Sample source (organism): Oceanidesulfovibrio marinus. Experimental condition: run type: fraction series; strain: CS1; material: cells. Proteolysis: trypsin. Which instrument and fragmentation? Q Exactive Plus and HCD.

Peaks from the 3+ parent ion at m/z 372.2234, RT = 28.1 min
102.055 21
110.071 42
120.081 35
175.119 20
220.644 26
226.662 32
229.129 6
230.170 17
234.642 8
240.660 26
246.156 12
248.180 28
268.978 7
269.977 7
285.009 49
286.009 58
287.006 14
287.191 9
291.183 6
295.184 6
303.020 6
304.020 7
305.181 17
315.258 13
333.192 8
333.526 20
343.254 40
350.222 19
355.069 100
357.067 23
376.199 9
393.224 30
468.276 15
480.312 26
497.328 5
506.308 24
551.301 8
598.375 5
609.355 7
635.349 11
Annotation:
175.119: y1
246.156: y2
393.224: y3
506.308: y4
635.349: y5
343.254: b1
480.312: b2
240.660: b2 2+
609.355: b3
305.181: b3 2+
229.129: y2-NH3
376.199: y3-NH3
315.258: a1
102.055: imm E
110.071: imm H
120.081: imm F
230.170: tag ion
Interpretation: (tmt)-IHELFAR, high, 99%
Elemental formula: C49[13C]4H84N13[15N]O12 | Monoisotopic mass: 1113.6498 Da | Precursor mass error: -1.3 ppm | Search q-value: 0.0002 | Order not shown by the fragments: none